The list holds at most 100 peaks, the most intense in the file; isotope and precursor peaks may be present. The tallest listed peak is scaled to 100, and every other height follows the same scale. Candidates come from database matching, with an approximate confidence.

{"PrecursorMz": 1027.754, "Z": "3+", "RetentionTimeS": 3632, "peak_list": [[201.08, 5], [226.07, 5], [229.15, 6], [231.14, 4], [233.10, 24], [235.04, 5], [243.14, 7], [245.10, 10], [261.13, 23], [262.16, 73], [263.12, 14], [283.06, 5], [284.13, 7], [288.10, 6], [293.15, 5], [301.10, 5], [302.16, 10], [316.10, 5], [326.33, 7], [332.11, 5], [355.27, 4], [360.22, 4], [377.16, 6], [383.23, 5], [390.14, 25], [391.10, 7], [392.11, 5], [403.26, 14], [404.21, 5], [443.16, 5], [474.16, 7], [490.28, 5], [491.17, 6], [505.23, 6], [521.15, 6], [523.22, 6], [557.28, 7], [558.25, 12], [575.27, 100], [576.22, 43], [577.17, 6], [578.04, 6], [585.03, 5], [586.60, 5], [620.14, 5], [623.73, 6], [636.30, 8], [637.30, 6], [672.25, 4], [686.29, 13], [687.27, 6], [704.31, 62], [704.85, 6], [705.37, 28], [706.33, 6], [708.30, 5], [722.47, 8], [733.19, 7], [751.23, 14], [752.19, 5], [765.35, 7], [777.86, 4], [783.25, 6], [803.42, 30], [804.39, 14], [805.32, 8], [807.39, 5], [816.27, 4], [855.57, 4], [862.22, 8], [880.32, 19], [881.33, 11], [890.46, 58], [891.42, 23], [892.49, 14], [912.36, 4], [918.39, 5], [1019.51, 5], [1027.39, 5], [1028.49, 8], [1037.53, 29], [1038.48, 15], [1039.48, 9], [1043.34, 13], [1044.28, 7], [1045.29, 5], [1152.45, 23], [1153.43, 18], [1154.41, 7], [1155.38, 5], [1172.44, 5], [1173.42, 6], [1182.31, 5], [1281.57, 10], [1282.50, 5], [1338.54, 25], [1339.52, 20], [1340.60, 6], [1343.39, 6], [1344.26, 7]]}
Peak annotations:
y_2+ 262.16
y_3+ 377.16
y_5+ 575.27
y_6+ 704.31
y_7+ 803.42
y_8+ 890.46
y_9+ 1037.53
y_10+ 1152.45
y_11+ 1281.57
y_12+ 1338.54
b_2+ 261.13
b_3+ 390.14
b_4+ 521.15
b_5+ 636.30
b_6+ 751.23
b_7+ 880.32
b_8+ 1043.34
b_9+ 1172.44
b_11+ 1343.39
y_2-NH3+ 245.10
y_5-H2O+ 557.28
y_5-NH3+ 558.25
y_6-H2O+ 686.29
y_9-H2O+ 1019.51
b_2-H2O+ 243.14
a_2+ 233.10
b_3+ 13C 391.10
y_5+ 13C 576.22
b_6+ 13C 752.19
y_7+ 13C 804.39
b_7+ 13C 881.33
y_8+ 13C 891.42
y_9+ 13C 1038.48
b_8+ 13C 1044.28
y_10+ 13C 1153.43
y_11+ 13C 1282.50
y_12+ 13C 1339.52
Proposed peptide: M[+15.9949]LEMDDEYEGNVEATGEDFSVEPTDSR
Match probability: 98%
Close rivals: none found
Elemental formula: C126H189N31O55S2
Calculated mass: 3080.2387 Da

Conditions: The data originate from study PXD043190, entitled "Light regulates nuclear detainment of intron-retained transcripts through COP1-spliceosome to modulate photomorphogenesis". Sample origin: Arabidopsis thaliana. Sample details: genotype: DCS6 overexpression (YFP tag); treatment: immunoprecipitation bait DCS6 (YFP tag). Digestion enzyme: trypsin. The peptide ions were fragmented by HCD; the mass spectrometer was Orbitrap Fusion. Fragment tolerance: 0.5 m/z.